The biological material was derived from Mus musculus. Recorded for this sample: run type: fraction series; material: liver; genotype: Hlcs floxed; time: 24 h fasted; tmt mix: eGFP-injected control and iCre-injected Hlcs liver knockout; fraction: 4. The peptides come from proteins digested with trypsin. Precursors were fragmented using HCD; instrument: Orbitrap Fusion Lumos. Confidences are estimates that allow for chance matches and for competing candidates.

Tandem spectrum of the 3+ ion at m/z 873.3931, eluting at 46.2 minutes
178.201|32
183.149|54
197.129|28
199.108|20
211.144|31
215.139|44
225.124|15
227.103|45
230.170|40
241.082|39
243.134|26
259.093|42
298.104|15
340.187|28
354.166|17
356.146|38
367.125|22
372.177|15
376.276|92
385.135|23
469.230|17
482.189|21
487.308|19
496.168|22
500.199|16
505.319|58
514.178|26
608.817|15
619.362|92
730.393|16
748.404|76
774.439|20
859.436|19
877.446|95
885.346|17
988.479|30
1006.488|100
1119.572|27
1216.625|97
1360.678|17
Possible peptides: {"EIEEGDTEPEEGSPLEEENEK(+229.16)": "secure, 99%"}
Molecular formula: C105[13C]4H169N24[15N]O49
Theoretical neutral mass: 2617.1606 Da
Mass error: -1.2 ppm
Bonds covered: 11 of 20
Order not shown by the fragments: E1-I2, E4-E11, G12-S13
Annotation: 183.149 (int(PL-CO)), 199.108 (int(EP-CO)), 211.144 (int(PL)), 215.139 (a2+), 225.124 (b2-H2O+), 227.103 (int(EP)), 230.170 (intact tag), 241.082 (int(EE-H2O)), 243.134 (b2+), 259.093 (int(EE)), 340.187 (int(PLE)), 354.166 (b3-H2O+), 356.146 (int(EPE)), 372.177 (b3+), 376.276 (y1+), 469.230 (int(PLEE)), 487.308 (y2-H2O+), 500.199 (int(PEEGS)), 505.319 (y2+), 608.817 (y8++), 619.362 (y3+), 730.393 (y4-H2O+), 748.404 (y4+), 859.436 (y5-H2O+), 877.446 (y5+), 885.346 (b8-H2O+), 988.479 (y6-H2O+), 1006.488 (y6+), 1119.572 (y7+), 1216.625 (y8+), 1360.678 (y10+)